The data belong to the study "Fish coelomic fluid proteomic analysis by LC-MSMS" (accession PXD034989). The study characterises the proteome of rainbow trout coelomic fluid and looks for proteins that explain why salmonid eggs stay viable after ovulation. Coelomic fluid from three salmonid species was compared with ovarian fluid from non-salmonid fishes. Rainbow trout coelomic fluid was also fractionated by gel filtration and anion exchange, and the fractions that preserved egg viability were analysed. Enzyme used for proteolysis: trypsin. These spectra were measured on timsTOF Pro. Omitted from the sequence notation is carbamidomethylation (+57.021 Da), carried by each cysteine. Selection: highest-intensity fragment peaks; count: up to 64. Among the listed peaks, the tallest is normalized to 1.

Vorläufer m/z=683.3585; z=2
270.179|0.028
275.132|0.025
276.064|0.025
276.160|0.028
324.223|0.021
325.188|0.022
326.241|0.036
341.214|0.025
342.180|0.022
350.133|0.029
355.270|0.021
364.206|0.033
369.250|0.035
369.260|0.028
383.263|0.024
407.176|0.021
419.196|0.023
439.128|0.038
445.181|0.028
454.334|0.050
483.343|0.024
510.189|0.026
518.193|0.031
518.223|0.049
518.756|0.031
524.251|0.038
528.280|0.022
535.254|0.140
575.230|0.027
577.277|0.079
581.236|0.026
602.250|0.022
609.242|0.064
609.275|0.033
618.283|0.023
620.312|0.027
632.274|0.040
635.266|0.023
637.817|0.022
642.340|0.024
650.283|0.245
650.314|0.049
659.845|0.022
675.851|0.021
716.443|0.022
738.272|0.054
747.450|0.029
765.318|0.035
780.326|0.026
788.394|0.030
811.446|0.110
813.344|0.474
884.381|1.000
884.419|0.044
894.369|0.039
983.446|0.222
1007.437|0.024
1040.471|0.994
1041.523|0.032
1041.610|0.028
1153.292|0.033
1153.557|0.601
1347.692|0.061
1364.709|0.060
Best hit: VIIGVAYDCVEK
Confidence: 0.99
Calculated monoisotopic mass: 1364.7010 Da; Mass error: +1.1 ppm; Matched intensity: 74%; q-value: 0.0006; Measured neutral mass: 1364.702 Da
Ion assignments:
* 884.381 = y7
* 1040.471 = y9
* 1153.557 = y10
* 813.344 = y6
* 650.283 = y5
* 983.446 = y8
* 535.254 = y4
* 577.277 = y10(2+)
* 518.223 = y4-NH3
* 632.274 = y5-H2O
* 439.128 = int YDC
* 326.241 = b3
* 350.133 = int AYD
* 270.179 = int IGV
* 276.160 = y2
* 276.064 = int DC
* 383.263 = b4
* 716.443 = b7
* 407.176 = y6(2+)
* 355.270 = a4